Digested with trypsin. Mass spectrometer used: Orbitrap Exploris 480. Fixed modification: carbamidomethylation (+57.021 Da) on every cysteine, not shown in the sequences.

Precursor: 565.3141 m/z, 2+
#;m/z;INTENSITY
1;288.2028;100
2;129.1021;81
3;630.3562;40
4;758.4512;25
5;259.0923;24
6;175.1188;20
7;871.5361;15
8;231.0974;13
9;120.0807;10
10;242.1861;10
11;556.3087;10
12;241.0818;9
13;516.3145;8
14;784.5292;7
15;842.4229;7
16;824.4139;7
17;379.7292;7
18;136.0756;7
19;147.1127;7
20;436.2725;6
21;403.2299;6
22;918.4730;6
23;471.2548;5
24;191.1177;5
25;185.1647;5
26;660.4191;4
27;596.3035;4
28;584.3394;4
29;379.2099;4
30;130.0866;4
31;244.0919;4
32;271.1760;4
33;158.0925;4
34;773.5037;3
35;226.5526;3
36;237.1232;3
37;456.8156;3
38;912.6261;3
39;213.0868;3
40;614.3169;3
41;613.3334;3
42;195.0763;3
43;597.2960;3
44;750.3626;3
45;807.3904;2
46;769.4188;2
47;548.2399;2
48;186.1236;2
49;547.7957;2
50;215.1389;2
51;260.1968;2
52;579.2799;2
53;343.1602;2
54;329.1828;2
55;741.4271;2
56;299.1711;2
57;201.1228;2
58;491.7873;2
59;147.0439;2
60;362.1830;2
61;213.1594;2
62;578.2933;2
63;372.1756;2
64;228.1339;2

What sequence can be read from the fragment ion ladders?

The precursor m/z of 565.3141 at charge 2+ translates to a neutral mass of 1128.614 Da.

y ions in order from the C-terminus, measured from water plus a proton (19.018):
y1 175.1188: +156.1010 = R
y2 288.2028: +113.0840 = L/I
y3 403.2299: +115.0271 = D
y4 516.3145: +113.0846 = L/I
y5 630.3562: +114.0417 = N
y6 758.4512: +128.0950 = K
y7 871.5361: +113.0849 = L/I
Gap between the last y ion and the whole peptide (MH+): 258.08 = possibly E + E

Reading from the N-terminal end, the b series starts at a proton (1.007):
b2 259.0923: +258.0850 = possibly E + E
b3 372.1756: +113.0833 = L/I
b5 614.3169: +242.1413 = possibly E + L/I, or K + N (order not shown)
b7 842.4229: +228.1060 = possibly D + L/I, or E + V, or M + P (order not shown)
The last b ion falls 269.19 short of MH+ minus water, which corresponds to possibly L/I + R (order not shown)

Combined: [gap 258.0850]LKNLDLR. These steps give only the mass of each gap. L = Leu or Ile.

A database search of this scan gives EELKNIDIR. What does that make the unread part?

EE weighs 258.085, for the gap of 258.0850.
Its calculated mass is 1128.614 Da, and the precursor gives 1128.614.

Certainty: firm
Annotation: y1-NH3 (158.0925), y1 (175.1188), internal NI (228.1339), a2 (231.0974), b2-H2O (241.0818), internal LK (242.1861), b2 (259.0923), y2-NH3 (271.1760), y2 (288.2028), internal NID (343.1602), b3 (372.1756), y6(2+) (379.7292), y3 (403.2299), y7(2+) (436.2725), internal KNID (471.2548), y8-H2O(2+) (491.7873), y4 (516.3145), prec-H2O(2+) (556.3087), b5-H2O (596.3035), y5-NH3 (613.3334), b5 (614.3169), y5 (630.3562), y6-NH3 (741.4271), y6 (758.4512), b7-H2O (824.4139), b7 (842.4229), y7 (871.5361)